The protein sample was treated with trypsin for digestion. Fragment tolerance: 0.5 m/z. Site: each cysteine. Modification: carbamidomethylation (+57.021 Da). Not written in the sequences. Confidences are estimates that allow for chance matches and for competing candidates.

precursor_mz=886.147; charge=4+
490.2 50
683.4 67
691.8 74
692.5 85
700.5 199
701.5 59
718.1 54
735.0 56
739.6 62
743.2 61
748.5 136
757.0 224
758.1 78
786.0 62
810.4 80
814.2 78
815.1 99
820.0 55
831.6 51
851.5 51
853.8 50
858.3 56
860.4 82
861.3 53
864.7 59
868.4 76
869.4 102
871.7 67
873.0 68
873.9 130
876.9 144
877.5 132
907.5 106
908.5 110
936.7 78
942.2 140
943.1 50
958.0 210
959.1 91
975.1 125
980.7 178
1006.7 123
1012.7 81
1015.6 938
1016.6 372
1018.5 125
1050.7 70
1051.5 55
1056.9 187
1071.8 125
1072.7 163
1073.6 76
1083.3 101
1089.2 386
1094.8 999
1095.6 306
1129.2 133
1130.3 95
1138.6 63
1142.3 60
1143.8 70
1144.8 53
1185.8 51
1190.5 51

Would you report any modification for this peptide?
No.

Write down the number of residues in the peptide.
Length: 30 residues.

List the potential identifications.
LFNDIDTHNTNNIDTGELCEYFSNHLGEMK (0.99)

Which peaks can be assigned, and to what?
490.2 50 b4
683.4 67 ?
691.8 74 ?
692.5 85 ?
700.5 199 b12++ or b6-H2O
701.5 59 ?
718.1 54 ?
735.0 56 ?
739.6 62 ?
743.2 61 ?
748.5 136 ?
757.0 224 b13++
758.1 78 ?
786.0 62 ?
810.4 80 y7-H2O
814.2 78 ?
815.1 99 ?
820.0 55 ?
831.6 51 ?
851.5 51 ?
853.8 50 ?
858.3 56 ?
860.4 82 ?
861.3 53 ?
864.7 59 ?
868.4 76 ?
869.4 102 ?
871.7 67 ?
873.0 68 ?
873.9 130 ?
876.9 144 ?
877.5 132 ?
907.5 106 y15++
908.5 110 y23+++
936.7 78 ?
942.2 140 y24+++
943.1 50 ?
958.0 210 y16++ or b17++
959.1 91 ?
975.1 125 ?
980.7 178 y25+++
1006.7 123 ?
1012.7 81 ?
1015.6 938 y17++
1016.6 372 ?
1018.5 125 y26+++
1050.7 70 ?
1051.5 55 ?
1056.9 187 y27+++
1071.8 125 y18++
1072.7 163 ?
1073.6 76 ?
1083.3 101 ?
1089.2 386 b28+++
1094.8 999 b19++ or y28+++
1095.6 306 ?
1129.2 133 y19++
1130.3 95 ?
1138.6 63 ?
1142.3 60 ?
1143.8 70 ?
1144.8 53 ?
1185.8 51 ?
1190.5 51 ?

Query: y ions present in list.
y15, y17, y18, y19, y23, y24, y25, y26 and y27.